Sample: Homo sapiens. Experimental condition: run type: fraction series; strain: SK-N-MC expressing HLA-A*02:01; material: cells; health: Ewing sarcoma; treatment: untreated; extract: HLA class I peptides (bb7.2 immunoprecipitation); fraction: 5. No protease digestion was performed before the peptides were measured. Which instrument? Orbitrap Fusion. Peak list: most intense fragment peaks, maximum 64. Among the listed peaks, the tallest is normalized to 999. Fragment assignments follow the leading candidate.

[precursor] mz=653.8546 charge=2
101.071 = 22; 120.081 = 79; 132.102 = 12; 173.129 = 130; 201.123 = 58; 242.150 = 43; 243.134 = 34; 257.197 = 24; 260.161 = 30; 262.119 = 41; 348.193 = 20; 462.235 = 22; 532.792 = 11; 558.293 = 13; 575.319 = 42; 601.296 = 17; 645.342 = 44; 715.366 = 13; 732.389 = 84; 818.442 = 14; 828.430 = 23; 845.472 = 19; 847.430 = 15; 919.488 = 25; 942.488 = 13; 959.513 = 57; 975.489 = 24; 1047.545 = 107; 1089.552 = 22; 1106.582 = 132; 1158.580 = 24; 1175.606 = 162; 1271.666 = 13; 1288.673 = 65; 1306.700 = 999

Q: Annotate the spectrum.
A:
132.102: y1
260.161: y2
732.389: y6
845.472: y7
959.513: y8
1106.582: y9
201.123: b2
348.193: b3
462.235: b4
575.319: b5
818.442: b7
919.488: b8
1047.545: b9
1175.606: b10
242.150: y2-H2O
243.134: y2-NH3
715.366: y6-NH3
942.488: y8-NH3
1089.552: y9-NH3
558.293: b5-NH3
1158.580: b10-NH3
173.129: a2
645.342: parent-NH3++
1306.700: parent
262.119: internal FN
101.071: Imm-Q
120.081: Imm-F

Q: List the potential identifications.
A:
  SLFNIKDTQQL - high, 99%

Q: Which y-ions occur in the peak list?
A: y1, y2, y6, y7, y8 and y9.

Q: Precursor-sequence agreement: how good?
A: The theoretical value, m/z 653.8537, yields a relative error of +1.4 ppm.

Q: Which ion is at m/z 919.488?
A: It is b8 at m/z 919.488: the first 8 residues (SLFNIKDT), charge 1+.